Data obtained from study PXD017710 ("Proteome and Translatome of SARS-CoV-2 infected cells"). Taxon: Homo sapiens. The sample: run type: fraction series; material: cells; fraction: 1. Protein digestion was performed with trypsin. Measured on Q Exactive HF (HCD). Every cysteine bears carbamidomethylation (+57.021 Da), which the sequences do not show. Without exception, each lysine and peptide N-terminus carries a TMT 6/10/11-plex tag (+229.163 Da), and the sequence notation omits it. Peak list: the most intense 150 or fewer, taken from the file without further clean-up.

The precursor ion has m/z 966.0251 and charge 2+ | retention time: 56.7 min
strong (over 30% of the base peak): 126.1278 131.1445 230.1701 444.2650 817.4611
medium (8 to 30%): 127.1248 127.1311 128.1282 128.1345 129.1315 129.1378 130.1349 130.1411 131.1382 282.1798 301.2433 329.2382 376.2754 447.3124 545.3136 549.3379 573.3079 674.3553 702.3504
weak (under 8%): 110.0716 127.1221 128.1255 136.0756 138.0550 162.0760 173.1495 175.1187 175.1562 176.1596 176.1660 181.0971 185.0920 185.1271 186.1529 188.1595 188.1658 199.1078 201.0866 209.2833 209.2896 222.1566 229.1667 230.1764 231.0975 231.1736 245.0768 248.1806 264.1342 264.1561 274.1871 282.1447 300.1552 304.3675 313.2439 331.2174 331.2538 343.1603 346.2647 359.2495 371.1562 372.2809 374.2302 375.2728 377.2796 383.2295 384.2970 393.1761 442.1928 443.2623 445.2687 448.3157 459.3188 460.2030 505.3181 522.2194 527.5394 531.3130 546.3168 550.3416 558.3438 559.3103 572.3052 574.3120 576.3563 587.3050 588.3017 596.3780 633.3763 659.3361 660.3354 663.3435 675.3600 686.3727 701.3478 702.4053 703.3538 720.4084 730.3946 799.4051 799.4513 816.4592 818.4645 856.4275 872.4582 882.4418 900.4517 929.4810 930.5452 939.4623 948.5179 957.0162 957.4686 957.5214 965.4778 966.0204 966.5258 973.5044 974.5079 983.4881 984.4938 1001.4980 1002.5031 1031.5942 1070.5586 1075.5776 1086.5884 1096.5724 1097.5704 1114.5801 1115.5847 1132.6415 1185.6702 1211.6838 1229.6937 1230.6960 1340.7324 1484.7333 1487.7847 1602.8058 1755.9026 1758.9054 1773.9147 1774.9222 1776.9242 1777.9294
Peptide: VDEEPTTLPSGEAK
Reliability: 99%
Elemental formula: C78[13C]8H141N17[15N]2O30
Precursor error: +2.9 ppm
Share of listed intensity explained: 84%
Cleavages seen: 13 of 13
Order not fixed by the main ion series: none
Annotated peaks: y1 = 376.2754; y2 = 447.3124; y3 = 576.3563; y4 = 633.3763; y5 = 720.4084; y6 = 817.4611; y7 = 930.5452; y8 = 1031.5942; y9 = 1132.6415; y10 = 1229.6937; y12 = 1487.7847; y13 = 1602.8058; b1 = 329.2382; b2 = 444.2650; b3 = 573.3079; b4 = 702.3504; b5 = 799.4051; b6 = 900.4517; b7 = 1001.4980; b8 = 1114.5801; b12 = 1484.7333; y1-17 = 359.2495; y3-18 = 558.3438; y6-18 = 799.4513; y10-18 = 1211.6838; y11-18 = 1340.7324; b6-18 = 882.4418; b7-18 = 983.4881; b8-18 = 1096.5724; a1 = 301.2433; a3 = 545.3136; a4 = 674.3553; a6 = 872.4582; a7 = 973.5044; a8 = 1086.5884; precursor-18^2+ = 957.0162; precursor^2+ = 966.0204; internal PT-18 = 181.0971; internal PS = 185.0920; internal PT = 199.1078; internal EA = 201.0866; internal DE = 245.0768; internal PTT-18 = 282.1447; internal PTT = 300.1552; internal PSGE = 371.1562; internal PSGEA = 442.1928; whole tag = 230.1701; reporter ion = 126.1278; reporter ion = 127.1221; reporter ion = 127.1248; reporter ion = 127.1311; reporter ion = 128.1255; reporter ion = 128.1282; reporter ion = 128.1345; reporter ion = 129.1315; reporter ion = 129.1378; reporter ion = 130.1349; reporter ion = 130.1411; reporter ion = 131.1382; reporter ion = 131.1445; whole tag 13C = 231.1736; y1 13C = 377.2796; b2 13C = 445.2687; y2 13C = 448.3157; a3 13C = 546.3168; b3 13C = 574.3120; a4 13C = 675.3600; b4 13C = 703.3538; y6 13C = 818.4645; precursor-18^2+ 13C = 957.5214; precursor^2+ 13C = 966.5258; a7 13C = 974.5079; b7-18 13C = 984.4938; b7 13C = 1002.5031; b8-18 13C = 1097.5704; b8 13C = 1115.5847; y10 13C = 1230.6960